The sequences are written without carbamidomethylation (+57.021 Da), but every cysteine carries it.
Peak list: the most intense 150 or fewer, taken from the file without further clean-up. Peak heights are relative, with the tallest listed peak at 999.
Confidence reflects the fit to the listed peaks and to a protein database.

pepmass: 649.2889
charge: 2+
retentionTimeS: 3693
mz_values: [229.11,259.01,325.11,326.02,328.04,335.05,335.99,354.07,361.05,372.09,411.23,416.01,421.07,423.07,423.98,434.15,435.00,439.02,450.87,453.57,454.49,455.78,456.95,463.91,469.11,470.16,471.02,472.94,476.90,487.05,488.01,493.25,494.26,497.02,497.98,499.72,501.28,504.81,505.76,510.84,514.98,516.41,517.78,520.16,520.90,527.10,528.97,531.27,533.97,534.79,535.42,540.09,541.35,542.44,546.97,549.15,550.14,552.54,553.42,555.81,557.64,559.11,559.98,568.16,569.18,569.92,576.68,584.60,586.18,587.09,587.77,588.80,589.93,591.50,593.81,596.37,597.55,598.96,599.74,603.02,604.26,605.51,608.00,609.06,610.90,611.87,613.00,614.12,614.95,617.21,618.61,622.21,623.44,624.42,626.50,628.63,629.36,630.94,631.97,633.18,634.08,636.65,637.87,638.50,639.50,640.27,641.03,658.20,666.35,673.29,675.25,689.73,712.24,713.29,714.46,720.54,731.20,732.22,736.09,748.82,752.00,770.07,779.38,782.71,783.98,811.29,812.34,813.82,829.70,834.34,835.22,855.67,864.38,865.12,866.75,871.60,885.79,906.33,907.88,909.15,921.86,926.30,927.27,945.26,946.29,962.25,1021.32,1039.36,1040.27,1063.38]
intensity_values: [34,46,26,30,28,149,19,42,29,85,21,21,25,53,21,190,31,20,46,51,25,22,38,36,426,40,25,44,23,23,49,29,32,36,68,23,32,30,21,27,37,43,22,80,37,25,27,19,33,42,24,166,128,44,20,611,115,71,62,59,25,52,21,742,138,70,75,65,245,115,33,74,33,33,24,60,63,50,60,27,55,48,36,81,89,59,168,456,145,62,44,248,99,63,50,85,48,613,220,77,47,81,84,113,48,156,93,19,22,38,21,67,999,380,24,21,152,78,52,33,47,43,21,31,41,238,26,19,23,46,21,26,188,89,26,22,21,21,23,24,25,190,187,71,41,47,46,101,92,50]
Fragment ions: 335.05 (y2 +CR), 434.15 (y3 +V), 549.15 (y4 +D), 712.24 (y5 +Y), 811.29 (y6 +V), 926.30 (y7 +D), 1039.36 (y8 +I), 520.16 (y8²⁺), 259.01 (b2 +EE), 372.09 (b3 +I), 487.05 (b4 +D), 586.18 (b5 +V), 864.38 (b7 +YD), 354.07 (b3-H2O), 469.11 (b4-H2O), 568.16 (b5-H2O), 731.20 (b6-H2O), 640.27 (precursor-H2O²⁺), 435.00 (y3 M+1), 470.16 (b4-H2O M+1), 550.14 (y4 M+1), 569.18 (b5-H2O M+1), 587.09 (b5 M+1), 713.29 (y5 M+1), 732.22 (b6-H2O M+1), 812.34 (y6 M+1)
Plausible peptides:
1. EEIDVYDVCR, probability 0.99
Modified residues: only the fixed ones
Bonds covered: 7 of 9
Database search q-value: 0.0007
Residues the ladder does not order: C9-R10

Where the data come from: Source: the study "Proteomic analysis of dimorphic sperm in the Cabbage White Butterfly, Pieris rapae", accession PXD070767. The specimen is from Pieris rapae rapae. Sperm from ejaculatory duct separated by panning in PBS with protease inhibitor, pelleted; tryptic peptides on 50 cm PepMap C18, 240 min gradient, Orbitrap Fusion Lumos DDA positive mode, CID MS2; label-free quantification in Proteome Discoverer 2.4. Sample conditions: health: wild-caught adult male. Cleaved with trypsin. The measurements used Orbitrap Fusion Lumos as the mass spectrometer and CID for fragmentation. Expect fragment mass errors of up to 0.5 m/z.